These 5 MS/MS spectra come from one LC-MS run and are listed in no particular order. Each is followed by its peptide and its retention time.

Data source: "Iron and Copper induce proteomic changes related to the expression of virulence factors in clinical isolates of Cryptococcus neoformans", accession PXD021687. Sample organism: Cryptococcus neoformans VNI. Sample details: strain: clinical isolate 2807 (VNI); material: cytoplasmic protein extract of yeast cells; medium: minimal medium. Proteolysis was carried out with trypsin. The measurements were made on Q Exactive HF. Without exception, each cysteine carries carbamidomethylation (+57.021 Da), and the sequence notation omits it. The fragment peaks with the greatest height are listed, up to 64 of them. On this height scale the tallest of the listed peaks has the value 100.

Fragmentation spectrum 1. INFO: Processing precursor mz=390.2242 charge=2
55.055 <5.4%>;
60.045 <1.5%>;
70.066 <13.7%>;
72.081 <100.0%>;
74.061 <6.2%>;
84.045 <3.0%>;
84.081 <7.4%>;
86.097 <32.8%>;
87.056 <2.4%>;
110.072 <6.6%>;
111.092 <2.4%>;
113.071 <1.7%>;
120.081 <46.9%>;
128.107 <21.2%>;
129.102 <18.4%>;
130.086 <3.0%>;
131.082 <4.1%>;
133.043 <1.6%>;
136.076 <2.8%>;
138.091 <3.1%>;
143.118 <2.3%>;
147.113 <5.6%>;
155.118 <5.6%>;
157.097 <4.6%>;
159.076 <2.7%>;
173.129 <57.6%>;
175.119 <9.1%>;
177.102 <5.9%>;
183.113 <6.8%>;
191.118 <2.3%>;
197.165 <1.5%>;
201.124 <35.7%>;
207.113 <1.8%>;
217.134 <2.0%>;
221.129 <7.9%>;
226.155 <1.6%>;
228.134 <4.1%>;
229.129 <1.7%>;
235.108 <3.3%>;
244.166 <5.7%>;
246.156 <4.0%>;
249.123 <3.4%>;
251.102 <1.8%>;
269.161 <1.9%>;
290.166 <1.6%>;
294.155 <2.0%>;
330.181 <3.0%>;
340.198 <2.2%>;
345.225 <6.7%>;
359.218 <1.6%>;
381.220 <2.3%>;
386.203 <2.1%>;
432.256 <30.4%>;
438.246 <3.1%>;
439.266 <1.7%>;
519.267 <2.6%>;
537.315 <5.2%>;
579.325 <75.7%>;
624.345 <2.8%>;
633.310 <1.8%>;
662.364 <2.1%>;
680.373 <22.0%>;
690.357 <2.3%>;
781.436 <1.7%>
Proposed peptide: VTFSVAR - almost certain
Explained peaks:
55.055 <5.4%> unassigned;
60.045 <1.5%> Imm-S;
70.066 <13.7%> unassigned;
72.081 <100.0%> Imm-V;
74.061 <6.2%> Imm-T;
84.045 <3.0%> unassigned;
84.081 <7.4%> unassigned;
86.097 <32.8%> unassigned;
87.056 <2.4%> unassigned;
110.072 <6.6%> unassigned;
111.092 <2.4%> unassigned;
113.071 <1.7%> unassigned;
120.081 <46.9%> Imm-F;
128.107 <21.2%> unassigned;
129.102 <18.4%> unassigned;
130.086 <3.0%> unassigned;
131.082 <4.1%> unassigned;
133.043 <1.6%> unassigned;
136.076 <2.8%> unassigned;
138.091 <3.1%> unassigned;
143.118 <2.3%> unassigned;
147.113 <5.6%> unassigned;
155.118 <5.6%> unassigned;
157.097 <4.6%> unassigned;
159.076 <2.7%> unassigned;
173.129 <57.6%> a2;
175.119 <9.1%> y1;
177.102 <5.9%> unassigned;
183.113 <6.8%> b2-H2O;
191.118 <2.3%> unassigned;
197.165 <1.5%> unassigned;
201.124 <35.7%> b2;
207.113 <1.8%> internal-FS-CO;
217.134 <2.0%> unassigned;
221.129 <7.9%> internal-TF-CO;
226.155 <1.6%> unassigned;
228.134 <4.1%> unassigned;
229.129 <1.7%> y2-NH3;
235.108 <3.3%> internal-FS;
244.166 <5.7%> unassigned;
246.156 <4.0%> y2;
249.123 <3.4%> internal-TF;
251.102 <1.8%> unassigned;
269.161 <1.9%> unassigned;
290.166 <1.6%> y5 2+;
294.155 <2.0%> unassigned;
330.181 <3.0%> b3-H2O;
340.198 <2.2%> unassigned;
345.225 <6.7%> y3;
359.218 <1.6%> unassigned;
381.220 <2.3%> precursor-H2O 2+;
386.203 <2.1%> unassigned;
432.256 <30.4%> y4;
438.246 <3.1%> unassigned;
439.266 <1.7%> unassigned;
519.267 <2.6%> unassigned;
537.315 <5.2%> unassigned;
579.325 <75.7%> y5;
624.345 <2.8%> unassigned;
633.310 <1.8%> unassigned;
662.364 <2.1%> y6-H2O;
680.373 <22.0%> y6;
690.357 <2.3%> unassigned;
781.436 <1.7%> unassigned
tR = 43.2 min

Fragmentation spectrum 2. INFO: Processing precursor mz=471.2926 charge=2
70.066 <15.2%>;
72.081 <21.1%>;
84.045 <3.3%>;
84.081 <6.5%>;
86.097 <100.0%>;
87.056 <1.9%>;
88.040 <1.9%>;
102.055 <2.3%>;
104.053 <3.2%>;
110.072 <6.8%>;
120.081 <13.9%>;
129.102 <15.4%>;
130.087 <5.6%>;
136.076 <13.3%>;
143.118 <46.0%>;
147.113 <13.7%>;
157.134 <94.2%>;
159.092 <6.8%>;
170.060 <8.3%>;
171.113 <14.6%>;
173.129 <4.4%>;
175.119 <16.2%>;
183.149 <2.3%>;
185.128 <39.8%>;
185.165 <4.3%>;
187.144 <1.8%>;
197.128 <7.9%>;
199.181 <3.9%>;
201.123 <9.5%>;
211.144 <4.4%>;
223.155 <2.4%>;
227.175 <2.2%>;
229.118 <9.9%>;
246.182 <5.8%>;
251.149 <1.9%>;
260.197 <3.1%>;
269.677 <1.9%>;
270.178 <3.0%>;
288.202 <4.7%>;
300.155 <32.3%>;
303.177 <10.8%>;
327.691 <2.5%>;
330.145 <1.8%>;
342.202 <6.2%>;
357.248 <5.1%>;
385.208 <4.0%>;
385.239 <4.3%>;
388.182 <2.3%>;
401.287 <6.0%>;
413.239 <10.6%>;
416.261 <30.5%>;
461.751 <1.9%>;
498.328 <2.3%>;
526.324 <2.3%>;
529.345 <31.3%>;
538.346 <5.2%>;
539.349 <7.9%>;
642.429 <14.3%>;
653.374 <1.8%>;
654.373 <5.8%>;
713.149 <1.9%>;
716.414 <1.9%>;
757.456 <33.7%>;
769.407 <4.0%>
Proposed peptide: ALDLLLQR - almost certain
Explained peaks:
70.066 <15.2%> unassigned;
72.081 <21.1%> unassigned;
84.045 <3.3%> Imm-Q-NH3;
84.081 <6.5%> unassigned;
86.097 <100.0%> Imm-L/I;
87.056 <1.9%> unassigned;
88.040 <1.9%> Imm-D;
102.055 <2.3%> unassigned;
104.053 <3.2%> unassigned;
110.072 <6.8%> unassigned;
120.081 <13.9%> unassigned;
129.102 <15.4%> unassigned;
130.087 <5.6%> unassigned;
136.076 <13.3%> unassigned;
143.118 <46.0%> unassigned;
147.113 <13.7%> unassigned;
157.134 <94.2%> a2;
159.092 <6.8%> unassigned;
170.060 <8.3%> unassigned;
171.113 <14.6%> unassigned;
173.129 <4.4%> unassigned;
175.119 <16.2%> y1;
183.149 <2.3%> unassigned;
185.128 <39.8%> b2;
185.165 <4.3%> unassigned;
187.144 <1.8%> unassigned;
197.128 <7.9%> unassigned;
199.181 <3.9%> internal-LL-CO;
201.123 <9.5%> internal-LD-CO;
211.144 <4.4%> unassigned;
223.155 <2.4%> unassigned;
227.175 <2.2%> internal-LL;
229.118 <9.9%> internal-LD;
246.182 <5.8%> unassigned;
251.149 <1.9%> unassigned;
260.197 <3.1%> unassigned;
269.677 <1.9%> unassigned;
270.178 <3.0%> unassigned;
288.202 <4.7%> unassigned;
300.155 <32.3%> b3;
303.177 <10.8%> y2;
327.691 <2.5%> unassigned;
330.145 <1.8%> unassigned;
342.202 <6.2%> internal-LDL;
357.248 <5.1%> unassigned;
385.208 <4.0%> unassigned;
385.239 <4.3%> unassigned;
388.182 <2.3%> unassigned;
401.287 <6.0%> unassigned;
413.239 <10.6%> b4;
416.261 <30.5%> y3;
461.751 <1.9%> unassigned;
498.328 <2.3%> a5;
526.324 <2.3%> b5;
529.345 <31.3%> y4;
538.346 <5.2%> unassigned;
539.349 <7.9%> unassigned;
642.429 <14.3%> y5;
653.374 <1.8%> unassigned;
654.373 <5.8%> unassigned;
713.149 <1.9%> unassigned;
716.414 <1.9%> unassigned;
757.456 <33.7%> y6;
769.407 <4.0%> unassigned
tR = 82.3 min

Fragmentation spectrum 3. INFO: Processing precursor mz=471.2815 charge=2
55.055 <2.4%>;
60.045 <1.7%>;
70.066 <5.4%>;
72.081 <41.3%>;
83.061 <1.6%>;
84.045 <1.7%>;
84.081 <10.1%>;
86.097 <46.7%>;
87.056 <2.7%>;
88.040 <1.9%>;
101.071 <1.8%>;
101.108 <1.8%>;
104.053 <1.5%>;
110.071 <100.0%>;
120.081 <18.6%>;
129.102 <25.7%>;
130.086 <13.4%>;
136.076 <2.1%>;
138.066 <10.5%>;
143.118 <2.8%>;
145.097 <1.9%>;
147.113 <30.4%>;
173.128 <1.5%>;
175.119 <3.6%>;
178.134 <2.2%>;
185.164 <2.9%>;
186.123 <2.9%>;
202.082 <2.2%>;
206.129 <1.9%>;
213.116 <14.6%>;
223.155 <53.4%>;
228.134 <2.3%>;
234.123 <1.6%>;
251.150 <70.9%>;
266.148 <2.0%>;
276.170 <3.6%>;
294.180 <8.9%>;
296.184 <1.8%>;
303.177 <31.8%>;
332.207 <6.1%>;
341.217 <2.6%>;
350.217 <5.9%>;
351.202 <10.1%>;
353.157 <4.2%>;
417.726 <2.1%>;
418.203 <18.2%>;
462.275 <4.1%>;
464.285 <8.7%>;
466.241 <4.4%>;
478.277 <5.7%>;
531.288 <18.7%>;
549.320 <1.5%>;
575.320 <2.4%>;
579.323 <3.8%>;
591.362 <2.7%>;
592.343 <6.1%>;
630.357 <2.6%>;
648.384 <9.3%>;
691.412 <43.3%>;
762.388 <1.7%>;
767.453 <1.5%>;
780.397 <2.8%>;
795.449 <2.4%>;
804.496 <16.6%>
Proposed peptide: HLVQLGFK - almost certain
Explained peaks:
55.055 <2.4%> unassigned;
60.045 <1.7%> unassigned;
70.066 <5.4%> unassigned;
72.081 <41.3%> Imm-V;
83.061 <1.6%> unassigned;
84.045 <1.7%> Imm-Q-NH3;
84.081 <10.1%> Imm-K-NH3;
86.097 <46.7%> Imm-L/I;
87.056 <2.7%> unassigned;
88.040 <1.9%> unassigned;
101.071 <1.8%> Imm-Q;
101.108 <1.8%> Imm-K;
104.053 <1.5%> unassigned;
110.071 <100.0%> Imm-H;
120.081 <18.6%> Imm-F;
129.102 <25.7%> y1-H2O;
130.086 <13.4%> y1-NH3;
136.076 <2.1%> unassigned;
138.066 <10.5%> unassigned;
143.118 <2.8%> unassigned;
145.097 <1.9%> unassigned;
147.113 <30.4%> y1;
173.128 <1.5%> unassigned;
175.119 <3.6%> unassigned;
178.134 <2.2%> unassigned;
185.164 <2.9%> unassigned;
186.123 <2.9%> unassigned;
202.082 <2.2%> unassigned;
206.129 <1.9%> unassigned;
213.116 <14.6%> unassigned;
223.155 <53.4%> a2;
228.134 <2.3%> internal-VQ;
234.123 <1.6%> unassigned;
251.150 <70.9%> b2;
266.148 <2.0%> unassigned;
276.170 <3.6%> y2-H2O;
294.180 <8.9%> y2;
296.184 <1.8%> b5 2+;
303.177 <31.8%> unassigned;
332.207 <6.1%> b3-H2O;
341.217 <2.6%> internal-LVQ;
350.217 <5.9%> b3;
351.202 <10.1%> y3;
353.157 <4.2%> unassigned;
417.726 <2.1%> unassigned;
418.203 <18.2%> unassigned;
462.275 <4.1%> precursor-H2O 2+;
464.285 <8.7%> y4;
466.241 <4.4%> unassigned;
478.277 <5.7%> b4;
531.288 <18.7%> unassigned;
549.320 <1.5%> unassigned;
575.320 <2.4%> y5-NH3;
579.323 <3.8%> unassigned;
591.362 <2.7%> b5;
592.343 <6.1%> y5;
630.357 <2.6%> unassigned;
648.384 <9.3%> b6;
691.412 <43.3%> y6;
762.388 <1.7%> unassigned;
767.453 <1.5%> a7;
780.397 <2.8%> unassigned;
795.449 <2.4%> b7;
804.496 <16.6%> y7
Probable second peptide in the scan: SQHILSNVIDQR (3+), giving 175.119 is y1; 303.177 is y2; 353.157 is b3; 418.203 is y3; 466.241 is b4; 531.288 is y4; 579.323 is b5; 630.357 is y5; 780.397 is b7
tR = 52.4 min

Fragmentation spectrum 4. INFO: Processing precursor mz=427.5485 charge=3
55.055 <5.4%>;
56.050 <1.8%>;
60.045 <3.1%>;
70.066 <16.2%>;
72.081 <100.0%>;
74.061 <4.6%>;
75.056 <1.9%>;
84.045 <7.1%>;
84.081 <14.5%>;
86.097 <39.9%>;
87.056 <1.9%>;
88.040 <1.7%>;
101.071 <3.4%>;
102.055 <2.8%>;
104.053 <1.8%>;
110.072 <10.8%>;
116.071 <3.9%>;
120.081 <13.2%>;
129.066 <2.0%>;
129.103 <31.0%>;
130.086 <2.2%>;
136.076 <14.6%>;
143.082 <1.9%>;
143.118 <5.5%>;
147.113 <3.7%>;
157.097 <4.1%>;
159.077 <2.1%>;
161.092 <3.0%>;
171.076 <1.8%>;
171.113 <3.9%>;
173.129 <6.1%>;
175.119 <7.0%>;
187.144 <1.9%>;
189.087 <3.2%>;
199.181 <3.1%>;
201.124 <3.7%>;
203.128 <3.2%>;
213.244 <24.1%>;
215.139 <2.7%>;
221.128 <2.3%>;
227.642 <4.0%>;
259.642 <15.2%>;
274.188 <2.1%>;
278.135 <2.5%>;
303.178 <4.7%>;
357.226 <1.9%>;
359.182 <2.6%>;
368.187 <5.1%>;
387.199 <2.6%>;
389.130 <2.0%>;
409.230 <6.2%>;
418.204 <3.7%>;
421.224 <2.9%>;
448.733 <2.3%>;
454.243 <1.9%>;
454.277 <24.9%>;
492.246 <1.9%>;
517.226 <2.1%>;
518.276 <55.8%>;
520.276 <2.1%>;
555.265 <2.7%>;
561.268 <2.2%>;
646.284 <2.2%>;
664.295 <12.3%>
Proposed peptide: FKDTDGVPM[Oxidation]VR - almost certain
Explained peaks:
55.055 <5.4%> unassigned;
56.050 <1.8%> unassigned;
60.045 <3.1%> unassigned;
70.066 <16.2%> Imm-P;
72.081 <100.0%> Imm-V;
74.061 <4.6%> Imm-T;
75.056 <1.9%> unassigned;
84.045 <7.1%> unassigned;
84.081 <14.5%> Imm-K-NH3;
86.097 <39.9%> unassigned;
87.056 <1.9%> unassigned;
88.040 <1.7%> Imm-D;
101.071 <3.4%> unassigned;
102.055 <2.8%> unassigned;
104.053 <1.8%> Imm-M;
110.072 <10.8%> unassigned;
116.071 <3.9%> unassigned;
120.081 <13.2%> Imm-F;
129.066 <2.0%> unassigned;
129.103 <31.0%> internal-GV-CO;
130.086 <2.2%> unassigned;
136.076 <14.6%> unassigned;
143.082 <1.9%> unassigned;
143.118 <5.5%> unassigned;
147.113 <3.7%> unassigned;
157.097 <4.1%> internal-GV;
159.077 <2.1%> unassigned;
161.092 <3.0%> unassigned;
171.076 <1.8%> unassigned;
171.113 <3.9%> unassigned;
173.129 <6.1%> unassigned;
175.119 <7.0%> y1;
187.144 <1.9%> unassigned;
189.087 <3.2%> unassigned;
199.181 <3.1%> unassigned;
201.124 <3.7%> unassigned;
203.128 <3.2%> unassigned;
213.244 <24.1%> unassigned;
215.139 <2.7%> unassigned;
221.128 <2.3%> unassigned;
227.642 <4.0%> y4-CH4SO 2+;
259.642 <15.2%> y4 2+;
274.188 <2.1%> y2;
278.135 <2.5%> unassigned;
303.178 <4.7%> unassigned;
357.226 <1.9%> y3-CH4SO;
359.182 <2.6%> unassigned;
368.187 <5.1%> unassigned;
387.199 <2.6%> unassigned;
389.130 <2.0%> internal-DTDG;
409.230 <6.2%> unassigned;
418.204 <3.7%> unassigned;
421.224 <2.9%> y3;
448.733 <2.3%> unassigned;
454.243 <1.9%> unassigned;
454.277 <24.9%> y4-CH4SO;
492.246 <1.9%> b4;
517.226 <2.1%> unassigned;
518.276 <55.8%> y4;
520.276 <2.1%> unassigned;
555.265 <2.7%> unassigned;
561.268 <2.2%> unassigned;
646.284 <2.2%> b6-H2O;
664.295 <12.3%> b6
tR = 42.2 min

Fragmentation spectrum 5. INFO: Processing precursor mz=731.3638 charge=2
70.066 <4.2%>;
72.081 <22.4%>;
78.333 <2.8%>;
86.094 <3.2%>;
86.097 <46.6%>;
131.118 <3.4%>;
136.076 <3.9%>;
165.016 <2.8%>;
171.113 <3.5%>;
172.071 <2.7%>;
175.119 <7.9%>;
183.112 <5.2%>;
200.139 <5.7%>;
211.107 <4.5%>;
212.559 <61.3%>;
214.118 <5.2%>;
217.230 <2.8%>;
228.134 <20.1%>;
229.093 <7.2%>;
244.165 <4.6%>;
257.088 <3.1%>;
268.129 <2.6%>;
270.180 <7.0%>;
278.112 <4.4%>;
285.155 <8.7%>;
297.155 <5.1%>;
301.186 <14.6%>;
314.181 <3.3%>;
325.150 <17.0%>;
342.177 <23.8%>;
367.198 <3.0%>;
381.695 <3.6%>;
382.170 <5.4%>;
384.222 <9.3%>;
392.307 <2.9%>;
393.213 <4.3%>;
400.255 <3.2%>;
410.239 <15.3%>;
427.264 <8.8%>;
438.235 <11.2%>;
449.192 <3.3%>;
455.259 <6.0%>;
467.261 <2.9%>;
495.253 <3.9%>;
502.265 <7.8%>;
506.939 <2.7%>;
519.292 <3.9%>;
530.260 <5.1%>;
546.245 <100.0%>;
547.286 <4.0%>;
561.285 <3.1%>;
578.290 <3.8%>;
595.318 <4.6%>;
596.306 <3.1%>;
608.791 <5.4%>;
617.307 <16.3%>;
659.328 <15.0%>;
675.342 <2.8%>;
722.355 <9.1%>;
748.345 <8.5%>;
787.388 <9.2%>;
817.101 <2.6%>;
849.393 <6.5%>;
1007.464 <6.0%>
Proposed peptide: LNGGLGTTMGCVGPK - almost certain
Explained peaks:
70.066 <4.2%> Imm-P;
72.081 <22.4%> Imm-V;
78.333 <2.8%> unassigned;
86.094 <3.2%> unassigned;
86.097 <46.6%> Imm-L/I;
131.118 <3.4%> unassigned;
136.076 <3.9%> unassigned;
165.016 <2.8%> unassigned;
171.113 <3.5%> internal-GL;
172.071 <2.7%> internal-NG;
175.119 <7.9%> unassigned;
183.112 <5.2%> unassigned;
200.139 <5.7%> a2;
211.107 <4.5%> b2-NH3;
212.559 <61.3%> unassigned;
214.118 <5.2%> unassigned;
217.230 <2.8%> unassigned;
228.134 <20.1%> b2;
229.093 <7.2%> internal-NGG;
244.165 <4.6%> y2;
257.088 <3.1%> unassigned;
268.129 <2.6%> b3-NH3;
270.180 <7.0%> unassigned;
278.112 <4.4%> unassigned;
285.155 <8.7%> b3;
297.155 <5.1%> unassigned;
301.186 <14.6%> y3;
314.181 <3.3%> a4;
325.150 <17.0%> b4-NH3;
342.177 <23.8%> b4;
367.198 <3.0%> unassigned;
381.695 <3.6%> unassigned;
382.170 <5.4%> unassigned;
384.222 <9.3%> unassigned;
392.307 <2.9%> unassigned;
393.213 <4.3%> unassigned;
400.255 <3.2%> y4;
410.239 <15.3%> unassigned;
427.264 <8.8%> a5;
438.235 <11.2%> b5-NH3;
449.192 <3.3%> unassigned;
455.259 <6.0%> b5;
467.261 <2.9%> unassigned;
495.253 <3.9%> b6-NH3;
502.265 <7.8%> unassigned;
506.939 <2.7%> unassigned;
519.292 <3.9%> unassigned;
530.260 <5.1%> unassigned;
546.245 <100.0%> unassigned;
547.286 <4.0%> unassigned;
561.285 <3.1%> unassigned;
578.290 <3.8%> unassigned;
595.318 <4.6%> b7-H2O;
596.306 <3.1%> b7-NH3;
608.791 <5.4%> y13-H2O 2+;
617.307 <16.3%> y6;
659.328 <15.0%> unassigned;
675.342 <2.8%> unassigned;
722.355 <9.1%> precursor-H2O 2+;
748.345 <8.5%> y7;
787.388 <9.2%> unassigned;
817.101 <2.6%> unassigned;
849.393 <6.5%> y8;
1007.464 <6.0%> y10
tR = 60.9 min